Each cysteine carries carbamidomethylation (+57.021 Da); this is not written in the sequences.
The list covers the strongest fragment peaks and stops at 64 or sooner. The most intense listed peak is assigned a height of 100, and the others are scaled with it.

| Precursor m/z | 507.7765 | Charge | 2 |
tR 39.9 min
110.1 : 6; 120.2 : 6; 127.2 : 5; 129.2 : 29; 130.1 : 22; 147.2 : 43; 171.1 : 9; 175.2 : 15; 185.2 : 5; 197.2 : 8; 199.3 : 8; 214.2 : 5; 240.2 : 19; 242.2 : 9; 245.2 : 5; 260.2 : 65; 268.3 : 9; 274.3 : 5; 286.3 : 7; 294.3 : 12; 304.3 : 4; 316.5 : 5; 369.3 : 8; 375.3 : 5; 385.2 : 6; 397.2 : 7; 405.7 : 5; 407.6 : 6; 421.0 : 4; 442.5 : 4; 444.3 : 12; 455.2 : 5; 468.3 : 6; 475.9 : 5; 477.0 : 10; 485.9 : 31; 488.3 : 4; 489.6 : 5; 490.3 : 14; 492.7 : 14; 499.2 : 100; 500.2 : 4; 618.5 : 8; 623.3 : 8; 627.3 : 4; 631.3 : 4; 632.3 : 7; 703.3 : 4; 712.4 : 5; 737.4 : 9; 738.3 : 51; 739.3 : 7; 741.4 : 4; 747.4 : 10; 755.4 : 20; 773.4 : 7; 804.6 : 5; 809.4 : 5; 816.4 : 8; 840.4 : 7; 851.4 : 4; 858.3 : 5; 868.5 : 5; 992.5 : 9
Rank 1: [Delta:H(2)C(2)]-QLEKDDIK (probable, 85%) or something else (outside chance, 15%)
Calculated mass: 1013.5393 Da
Precursor mass error: -0.9 ppm
Cleavages seen: 6 of 7
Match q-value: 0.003
Observed mass: 1013.538 Da
Stretches of unproven order: Q1-L2
Annotated peaks: [(127.2, "a1"), (129.2, "y1-H2O"), (147.2, "y1"), (240.2, "a2"), (242.2, "y2-H2O"), (260.2, "y2"), (268.3, "b2"), (369.3, "a3"), (375.3, "y3"), (397.2, "b3"), (490.3, "y4"), (499.2, "p-H2O++"), (618.5, "y5"), (623.3, "b5-NH3"), (737.4, "b6-H2O"), (738.3, "b6-NH3"), (739.3, "b6-NH3 M+1"), (747.4, "y6"), (755.4, "b6"), (851.4, "b7-NH3"), (868.5, "b7")]

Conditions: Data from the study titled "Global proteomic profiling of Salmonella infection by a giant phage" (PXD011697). Conditions of this sample: organism: Salmonella enterica serovar Typhimurium; material: cells; medium: M9CA medium with glucose. Digestion enzyme: trypsin. Mass spectrometer used: Orbitrap Fusion Lumos. Fragment tolerance: 0.5 m/z.